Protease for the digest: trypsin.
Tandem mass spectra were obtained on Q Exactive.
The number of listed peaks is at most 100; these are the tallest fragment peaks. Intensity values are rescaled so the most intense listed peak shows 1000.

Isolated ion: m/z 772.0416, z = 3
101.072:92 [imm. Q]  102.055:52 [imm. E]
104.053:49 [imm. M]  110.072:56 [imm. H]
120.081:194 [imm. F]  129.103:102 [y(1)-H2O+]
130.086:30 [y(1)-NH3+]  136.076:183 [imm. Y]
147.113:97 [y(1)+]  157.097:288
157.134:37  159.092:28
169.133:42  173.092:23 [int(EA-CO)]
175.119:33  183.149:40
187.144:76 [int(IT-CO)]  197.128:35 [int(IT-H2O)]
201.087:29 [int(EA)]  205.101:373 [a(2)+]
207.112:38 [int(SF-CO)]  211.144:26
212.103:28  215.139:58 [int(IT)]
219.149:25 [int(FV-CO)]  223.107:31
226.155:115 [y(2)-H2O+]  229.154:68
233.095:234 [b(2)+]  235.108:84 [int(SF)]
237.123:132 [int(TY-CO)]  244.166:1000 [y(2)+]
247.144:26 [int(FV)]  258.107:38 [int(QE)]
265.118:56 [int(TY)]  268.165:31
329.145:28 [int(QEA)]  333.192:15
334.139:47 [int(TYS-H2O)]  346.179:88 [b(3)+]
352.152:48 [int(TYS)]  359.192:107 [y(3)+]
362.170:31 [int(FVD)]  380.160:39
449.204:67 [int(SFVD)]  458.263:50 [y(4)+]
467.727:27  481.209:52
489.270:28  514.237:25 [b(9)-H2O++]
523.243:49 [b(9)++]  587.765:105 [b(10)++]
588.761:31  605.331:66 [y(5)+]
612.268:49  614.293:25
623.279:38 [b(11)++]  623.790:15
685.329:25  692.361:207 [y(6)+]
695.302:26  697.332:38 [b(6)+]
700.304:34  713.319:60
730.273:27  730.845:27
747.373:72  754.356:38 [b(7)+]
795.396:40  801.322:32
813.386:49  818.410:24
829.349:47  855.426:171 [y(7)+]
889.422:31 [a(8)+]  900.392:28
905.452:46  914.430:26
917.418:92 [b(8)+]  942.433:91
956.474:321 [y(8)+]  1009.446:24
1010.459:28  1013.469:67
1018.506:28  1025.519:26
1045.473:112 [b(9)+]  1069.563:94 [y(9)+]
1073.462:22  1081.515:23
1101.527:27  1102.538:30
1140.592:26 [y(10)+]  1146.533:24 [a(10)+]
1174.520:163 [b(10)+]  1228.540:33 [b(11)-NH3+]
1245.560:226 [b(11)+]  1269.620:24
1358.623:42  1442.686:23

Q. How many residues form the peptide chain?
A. The peptide has 20 residues.

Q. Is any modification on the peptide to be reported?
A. No.

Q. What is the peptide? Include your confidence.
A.
* TMLVDHGYQEAITYSFVDPK (confidence 0.99)

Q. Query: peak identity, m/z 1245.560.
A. m/z 1245.560 is labelled b(11)+, which refers to the first 11 residues (TMLVDHGYQEA), charge 1+.

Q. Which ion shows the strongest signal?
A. The ion y(2)+ accounts for m/z 244.166: the last 2 residues (PK), charge 1+.

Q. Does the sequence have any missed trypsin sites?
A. No missed cleavages.